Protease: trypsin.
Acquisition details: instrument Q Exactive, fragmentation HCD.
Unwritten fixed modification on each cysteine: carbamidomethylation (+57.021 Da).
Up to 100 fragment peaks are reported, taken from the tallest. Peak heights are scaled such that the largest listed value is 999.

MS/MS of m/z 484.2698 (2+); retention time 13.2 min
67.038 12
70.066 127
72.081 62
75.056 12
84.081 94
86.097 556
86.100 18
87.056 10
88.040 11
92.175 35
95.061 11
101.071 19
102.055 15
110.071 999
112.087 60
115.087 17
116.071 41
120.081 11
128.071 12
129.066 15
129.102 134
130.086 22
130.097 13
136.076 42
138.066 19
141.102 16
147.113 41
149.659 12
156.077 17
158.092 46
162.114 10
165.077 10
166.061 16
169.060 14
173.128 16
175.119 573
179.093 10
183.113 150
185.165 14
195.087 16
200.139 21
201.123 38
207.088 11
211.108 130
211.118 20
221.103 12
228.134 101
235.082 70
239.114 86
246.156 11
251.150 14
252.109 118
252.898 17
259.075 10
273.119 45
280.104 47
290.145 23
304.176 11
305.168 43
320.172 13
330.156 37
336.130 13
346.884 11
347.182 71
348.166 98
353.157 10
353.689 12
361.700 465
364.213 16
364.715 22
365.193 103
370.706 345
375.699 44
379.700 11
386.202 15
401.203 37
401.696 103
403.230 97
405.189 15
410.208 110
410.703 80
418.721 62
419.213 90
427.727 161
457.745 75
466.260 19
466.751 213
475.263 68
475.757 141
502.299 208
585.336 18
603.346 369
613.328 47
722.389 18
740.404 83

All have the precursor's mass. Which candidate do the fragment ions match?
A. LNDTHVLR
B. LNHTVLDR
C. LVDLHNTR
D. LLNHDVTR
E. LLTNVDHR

Answer: B (LNHTVLDR). The b and y ions that match come to 5 for A, 10 for B, 2 for C, 2 for D and 2 for E.

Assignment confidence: firm
Fragment annotation: 72.081 = imm. V, 86.097 = imm. L/I, 87.056 = imm. N, 88.040 = imm. D, 110.071 = imm. H, 112.087 = imm. R-NH3, 158.092 = y_1-NH3, 173.128 = internal TV-CO, 175.119 = y_1, 183.113 = internal TV-H2O, 200.139 = a_2, 201.123 = internal TV, 211.108 = b_2-NH3, 211.118 = internal HT-CO, 221.103 = internal HT-H2O, 228.134 = b_2, 239.114 = internal HT, 252.109 = internal NH, 273.119 = y_2-NH3, 290.145 = y_2, 347.182 = b_3-H2O, 348.166 = b_3-NH3, 353.157 = internal NHT, 361.700 = y_6-H2O^2, 365.193 = b_3, 370.706 = y_6^2, 386.202 = y_3-NH3, 403.230 = y_3, 418.721 = y_7-H2O^2, 419.213 = y_7-NH3^2, 427.727 = y_7^2, 475.263 = p-H2O^2, 475.757 = p-NH3^2, 502.299 = y_4, 585.336 = y_5-H2O, 603.346 = y_5, 722.389 = y_6-H2O, 740.404 = y_6